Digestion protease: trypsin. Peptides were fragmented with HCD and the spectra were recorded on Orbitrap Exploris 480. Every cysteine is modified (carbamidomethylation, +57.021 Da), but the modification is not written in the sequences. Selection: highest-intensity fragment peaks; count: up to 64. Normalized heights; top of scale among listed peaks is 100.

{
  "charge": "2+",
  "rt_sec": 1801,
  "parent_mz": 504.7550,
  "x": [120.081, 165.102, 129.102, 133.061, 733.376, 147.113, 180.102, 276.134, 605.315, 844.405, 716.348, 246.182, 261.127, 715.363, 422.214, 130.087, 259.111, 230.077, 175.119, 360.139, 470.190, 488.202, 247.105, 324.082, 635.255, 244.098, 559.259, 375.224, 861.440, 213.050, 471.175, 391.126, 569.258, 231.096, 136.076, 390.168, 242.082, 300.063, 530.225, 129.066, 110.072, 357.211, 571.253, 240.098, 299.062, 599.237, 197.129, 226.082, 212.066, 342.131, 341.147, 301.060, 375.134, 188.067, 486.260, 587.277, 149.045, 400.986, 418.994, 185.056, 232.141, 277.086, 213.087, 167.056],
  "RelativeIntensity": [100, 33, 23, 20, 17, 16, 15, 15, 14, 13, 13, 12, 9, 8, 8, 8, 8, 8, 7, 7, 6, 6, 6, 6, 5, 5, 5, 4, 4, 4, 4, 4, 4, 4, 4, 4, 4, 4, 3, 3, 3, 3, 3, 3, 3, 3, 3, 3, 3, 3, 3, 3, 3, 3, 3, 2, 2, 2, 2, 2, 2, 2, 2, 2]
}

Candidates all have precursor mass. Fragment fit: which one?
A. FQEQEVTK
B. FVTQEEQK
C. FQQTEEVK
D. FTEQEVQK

Answer: C, FQQTEEVK. How many b and y ions match? 4 for A, 2 for B, 7 for C and 3 for D.

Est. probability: 99%
Fragment matches: [(147.11, "y_1"), (246.18, "y_2"), (375.22, "y_3"), (605.32, "y_5"), (733.38, "y_6"), (861.44, "y_7"), (276.13, "b_2"), (129.10, "y_1-H2O"), (130.09, "y_1-NH3"), (357.21, "y_3-H2O"), (486.26, "y_4-H2O"), (715.36, "y_6-H2O"), (716.35, "y_6-NH3"), (844.41, "y_7-NH3"), (422.21, "y_7-H2O 2+"), (259.11, "b_2-NH3"), (213.09, "internal TE-H2O"), (231.10, "internal TE"), (342.13, "internal TEE-H2O"), (360.14, "internal TEE"), (488.20, "internal QTEE"), (120.08, "F immonium")]